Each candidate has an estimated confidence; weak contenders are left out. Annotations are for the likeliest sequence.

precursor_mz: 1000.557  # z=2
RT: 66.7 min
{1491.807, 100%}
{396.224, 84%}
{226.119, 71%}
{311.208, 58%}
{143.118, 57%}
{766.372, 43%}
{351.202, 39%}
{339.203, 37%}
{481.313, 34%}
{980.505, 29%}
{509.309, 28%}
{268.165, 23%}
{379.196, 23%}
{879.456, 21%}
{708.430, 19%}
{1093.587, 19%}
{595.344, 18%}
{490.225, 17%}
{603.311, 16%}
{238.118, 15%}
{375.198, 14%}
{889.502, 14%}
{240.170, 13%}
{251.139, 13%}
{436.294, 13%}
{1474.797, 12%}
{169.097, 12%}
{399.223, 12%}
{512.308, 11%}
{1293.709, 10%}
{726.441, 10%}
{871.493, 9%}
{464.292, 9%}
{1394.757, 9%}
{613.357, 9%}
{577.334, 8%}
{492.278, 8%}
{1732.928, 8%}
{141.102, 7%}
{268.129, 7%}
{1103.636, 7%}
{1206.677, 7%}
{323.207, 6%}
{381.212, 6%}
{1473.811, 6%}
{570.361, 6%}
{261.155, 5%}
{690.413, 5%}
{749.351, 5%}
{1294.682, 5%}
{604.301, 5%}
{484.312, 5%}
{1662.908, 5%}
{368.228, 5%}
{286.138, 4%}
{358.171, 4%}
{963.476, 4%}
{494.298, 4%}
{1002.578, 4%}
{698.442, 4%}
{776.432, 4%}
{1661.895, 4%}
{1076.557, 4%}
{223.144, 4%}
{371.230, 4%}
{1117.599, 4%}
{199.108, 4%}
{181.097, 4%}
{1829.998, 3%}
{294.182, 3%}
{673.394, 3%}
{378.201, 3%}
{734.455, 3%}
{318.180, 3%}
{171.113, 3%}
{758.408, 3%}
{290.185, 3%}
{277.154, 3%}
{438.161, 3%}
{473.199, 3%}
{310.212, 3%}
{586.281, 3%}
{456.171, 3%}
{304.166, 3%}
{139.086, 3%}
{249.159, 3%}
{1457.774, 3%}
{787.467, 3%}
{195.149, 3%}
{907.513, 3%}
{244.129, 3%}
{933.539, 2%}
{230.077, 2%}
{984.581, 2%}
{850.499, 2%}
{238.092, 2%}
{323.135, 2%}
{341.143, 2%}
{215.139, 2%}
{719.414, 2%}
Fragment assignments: y2 +NK (261.155) | y3 +N (375.198) | y4 +D (490.225) | y5 +L (603.311) | y6 +Y (766.372) | y7 +L (879.456) | y8 +T (980.505) | y9 +L (1093.587) | y10 +L (1206.677) | y11 +S (1293.709) | y12 +T (1394.757) | y13 +P (1491.807) | y15 +GL (1661.895) | y16 +A (1732.928) | y17 +P (1829.998) | b1 +[Carbamidomethyl]-L (171.113) | b2 +P (268.165) | b3 +A (339.203) | b4 +G (396.224) | b5 +L (509.309) | b9 (907.513) | y2-17 (244.129) | y3-17 (358.171) | y4-17 (473.199) | y5-17 (586.281) | y6-17 (749.351) | y8-17 (963.476) | y9-17 (1076.557) | b8-18 (776.432) | b11-18 (1103.636) | a1 (143.118) | a2 (240.170) | a3 (311.208) | a4 (368.228) | a5 (481.313) | int(PA-28) (141.102) | int(PA) (169.097) | int(PT-18) (181.097) | int(PT) (199.108) | int(LT) (215.139) | int(PAG) (226.119) | int(DN) (230.077) | int(LY-28) (249.159) | int(PTS-18) (268.129) | int(LY) (277.154) | int(PTS) (286.138) | int(TLY) (378.201) | int(LPTS) (399.223) | int(PTSLL) (512.308) | int(PTSLLT) (613.357) | y15 isotope (1662.908)
Candidate: [Carbamidomethyl]-LPAGLPTSLLTLYLDNNK
Confidence in the match: fairly high, 90%
Also possible: none close
Modified residues: carbamidomethylation on the N-terminus; Share of listed intensity explained: 72%; Bond coverage: 16 of 17; Source protein: Lumican (Lum, P51885); Organism: Mus musculus; Observed mass: 1999.099 Da

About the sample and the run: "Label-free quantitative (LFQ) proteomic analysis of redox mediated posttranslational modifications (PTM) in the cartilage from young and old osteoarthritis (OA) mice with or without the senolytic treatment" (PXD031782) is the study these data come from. Biological source: Mus musculus. Sample details: strain: C57BL/6; material: knee joint cartilage; health: osteoarthritis (anterior cruciate ligament transection). Proteins were cut into peptides with trypsin. For these measurements the instrument was Q Exactive HF.